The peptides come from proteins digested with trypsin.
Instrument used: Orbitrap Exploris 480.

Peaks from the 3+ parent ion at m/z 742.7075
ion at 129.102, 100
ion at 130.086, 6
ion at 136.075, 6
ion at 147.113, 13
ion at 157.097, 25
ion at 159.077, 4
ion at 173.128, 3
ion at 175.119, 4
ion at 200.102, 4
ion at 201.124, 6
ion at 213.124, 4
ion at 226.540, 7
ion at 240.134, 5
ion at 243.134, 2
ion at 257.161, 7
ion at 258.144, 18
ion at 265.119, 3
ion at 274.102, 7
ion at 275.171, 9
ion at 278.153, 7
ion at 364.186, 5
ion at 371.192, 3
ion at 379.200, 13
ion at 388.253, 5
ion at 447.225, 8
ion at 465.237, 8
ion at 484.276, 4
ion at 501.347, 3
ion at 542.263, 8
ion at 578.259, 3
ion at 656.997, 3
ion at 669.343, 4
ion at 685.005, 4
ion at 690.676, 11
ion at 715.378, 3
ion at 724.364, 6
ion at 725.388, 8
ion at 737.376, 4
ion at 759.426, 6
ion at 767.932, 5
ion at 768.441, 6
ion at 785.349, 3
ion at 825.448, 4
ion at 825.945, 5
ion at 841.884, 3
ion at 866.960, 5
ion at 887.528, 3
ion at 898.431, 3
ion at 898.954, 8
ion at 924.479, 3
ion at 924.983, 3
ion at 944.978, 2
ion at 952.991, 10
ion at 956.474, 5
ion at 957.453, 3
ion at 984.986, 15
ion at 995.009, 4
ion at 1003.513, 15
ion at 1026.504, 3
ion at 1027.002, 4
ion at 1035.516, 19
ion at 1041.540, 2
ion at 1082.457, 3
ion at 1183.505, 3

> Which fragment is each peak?
147.113: y1 +K, 275.171: y2 +Q, 388.253: y3 +I, 501.347: y4 +L, 759.426: y6 +EE, 887.528: y7 +K, 767.932: y12 2+, 825.448: y13 2+ +D, 898.954: y14 2+ +M(ox), 956.474: y15 2+ +D, 984.986: y16 2+ +G, 656.997: y16 3+, 1035.516: y17 2+ +T, 690.676: y17 3+, 157.097: b2 +GV, 258.144: b3 +T, 130.086: y1-NH3, 257.161: y2-H2O, 866.960: y14-CH4SO 2+, 924.479: y15-CH4SO 2+, 952.991: y16-CH4SO 2+, 1003.513: y17-CH4SO 2+, 1026.504: y17-H2O 2+, 1027.002: y17-NH3 2+, 240.134: b3-H2O, 129.102: a2, 159.077: int(TG), 173.128: int(VT-CO), 201.124: int(VT), 243.134: int(EL), 274.102: int(TGD), 484.276: int(ELIQ), 136.075: Y immonium, 825.945: y13 2+ M+1, 924.983: y15-CH4SO 2+ M+1

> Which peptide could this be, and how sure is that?
GVTGDM(ox)DYNRLTKEELIQK (firm)